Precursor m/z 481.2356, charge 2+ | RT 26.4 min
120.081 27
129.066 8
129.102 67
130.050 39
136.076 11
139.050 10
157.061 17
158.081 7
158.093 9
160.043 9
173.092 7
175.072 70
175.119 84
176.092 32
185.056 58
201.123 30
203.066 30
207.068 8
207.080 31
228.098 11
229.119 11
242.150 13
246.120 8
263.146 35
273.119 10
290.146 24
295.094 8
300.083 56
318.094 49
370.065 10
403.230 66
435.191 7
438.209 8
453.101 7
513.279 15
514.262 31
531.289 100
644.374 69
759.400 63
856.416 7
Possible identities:
#1 DSDLQLDR	0.99
Modified residues: none
Elemental formula: C38H64N12O17
Calculated mass: 960.4512 Da
Precursor mass error: +5.6 ppm
Bonds covered: 6 of 7
Protein: Tubulin beta chain (TUBB, P07437)
Cleavage: one end was not made by the enzyme
Fragment assignments:
y1-NH3+ 158.093
a2+ 175.072
y1+ 175.119
b2-H2O+ 185.056
int DL-CO 201.123
b2+ 203.066
int DL 229.119
int LQ 242.150
y2-NH3+ 273.119
y2+ 290.146
b3-H2O+ 300.083
b3+ 318.094
y3+ 403.230
y4-H2O+ 513.279
y4-NH3+ 514.262
y4+ 531.289
y5+ 644.374
y6+ 759.400

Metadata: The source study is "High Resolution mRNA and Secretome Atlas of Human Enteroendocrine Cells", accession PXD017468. Material from Homo sapiens was analysed. The sample: material: organoid conditioned medium; treatment: forskolin; dose: 10 µM; time: 24 h secretion after 5 days differentiation; extract: 10 kDa filtrate, endogenous peptides. Protein cleavage by trypsin. Instrument and fragmentation method: Q Exactive HF, HCD.